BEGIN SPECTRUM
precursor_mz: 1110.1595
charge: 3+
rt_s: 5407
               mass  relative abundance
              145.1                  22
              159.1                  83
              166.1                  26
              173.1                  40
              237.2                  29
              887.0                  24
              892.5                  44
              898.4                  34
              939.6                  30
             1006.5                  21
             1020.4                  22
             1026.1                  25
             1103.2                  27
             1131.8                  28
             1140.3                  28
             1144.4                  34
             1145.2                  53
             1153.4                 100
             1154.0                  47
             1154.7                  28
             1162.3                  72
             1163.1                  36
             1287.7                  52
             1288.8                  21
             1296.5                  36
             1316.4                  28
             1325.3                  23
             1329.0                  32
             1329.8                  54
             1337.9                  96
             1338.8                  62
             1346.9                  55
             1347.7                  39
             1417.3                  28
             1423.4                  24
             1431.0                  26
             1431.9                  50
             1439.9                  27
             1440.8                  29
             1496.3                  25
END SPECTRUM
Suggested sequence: QLNYQHSDGSYSTFGNHGGGNTPGNTWLTAF
Chance of being right: 90%
Modifications: none
Theoretical neutral mass: 3327.4606 Da
Intensity explained: 29%
Assignments:
- 159.1: imm. W
- 1162.3: b22^2
- 1346.9: b26^2
- 1296.5: b25^2
- 898.4: b26^3
- 237.2: y2
- 1439.9: b27^2
- 166.1: y1
- 1431.0: b27-H2O^2 or b27-NH3^2
- 1026.1: b19^2
- 1496.3: b28^2
- 1006.5: y9

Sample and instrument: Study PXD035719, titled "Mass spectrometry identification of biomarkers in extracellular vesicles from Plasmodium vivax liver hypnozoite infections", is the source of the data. Recorded for this sample: material: plasma extracellular vesicles. Peptides were generated by digestion with trypsin. Fragmentation was carried out by HCD, with Orbitrap Fusion Lumos as the instrument. Fragment masses are of low resolution, good to about 0.5 m/z.